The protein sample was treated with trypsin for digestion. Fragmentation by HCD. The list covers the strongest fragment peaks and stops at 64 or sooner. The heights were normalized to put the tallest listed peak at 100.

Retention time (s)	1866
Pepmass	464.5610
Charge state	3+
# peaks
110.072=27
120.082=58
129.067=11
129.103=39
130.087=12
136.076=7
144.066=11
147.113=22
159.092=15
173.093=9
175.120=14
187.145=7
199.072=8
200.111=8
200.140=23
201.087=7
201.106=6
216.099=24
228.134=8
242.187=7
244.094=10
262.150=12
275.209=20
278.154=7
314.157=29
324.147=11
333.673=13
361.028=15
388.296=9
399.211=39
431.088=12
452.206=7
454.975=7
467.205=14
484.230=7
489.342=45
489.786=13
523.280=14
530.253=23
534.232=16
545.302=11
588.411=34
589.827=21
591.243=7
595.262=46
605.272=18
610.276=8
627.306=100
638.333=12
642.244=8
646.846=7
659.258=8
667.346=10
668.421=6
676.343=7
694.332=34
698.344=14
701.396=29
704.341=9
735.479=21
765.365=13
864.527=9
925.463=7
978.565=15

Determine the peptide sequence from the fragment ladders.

Converting the precursor at m/z 464.5610 (3+) to neutral mass gives 1390.661 Da.

y series, read from the C-terminus, starting from water plus a proton (19.018):
y1 175.120: +156.102 = R
y2 262.150: +87.030 = S
y3 399.211: +137.061 = H
y4 530.253: +131.042 = M
y5 627.306: +97.053 = P
y6 698.344: +71.038 = A
y8 925.463: +227.119 = possibly A + R, or L/I + N, or Q + V
What is left from the last y ion to MH+: 466.21 = a gap, left open

b ladder, read from the N-terminal end, beginning with a proton (1.007):
b1 144.066: +143.059 = T with the terminal +42.01
b3 467.205: +323.139 = possibly H + W
b4 595.262: +128.057 = Q
b5 694.332: +99.070 = V
b6 765.365: +71.033 = A

Combined: [Acetyl]-T{323.139}QVAPMHSR. These steps give only the mass of each gap.

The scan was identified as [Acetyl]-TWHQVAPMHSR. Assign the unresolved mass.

WH accounts for the 323.139 gap (calc. 323.138).
The peptide's calculated mass is 1390.656 Da.

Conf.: 0.99
Fragment assignments: 175.120 = y1 | 262.150 = y2 | 399.211 = y3 | 200.111 = y3++ | 530.253 = y4 | 627.306 = y5 | 314.157 = y5++ | 698.344 = y6 | 925.463 = y8 | 144.066 = b1 | 467.205 = b3 | 595.262 = b4 | 694.332 = b5 | 765.365 = b6 | 610.276 = y5-NH3 | 452.206 = int(WHQ) | 110.072 = imm(H) | 159.092 = imm(W)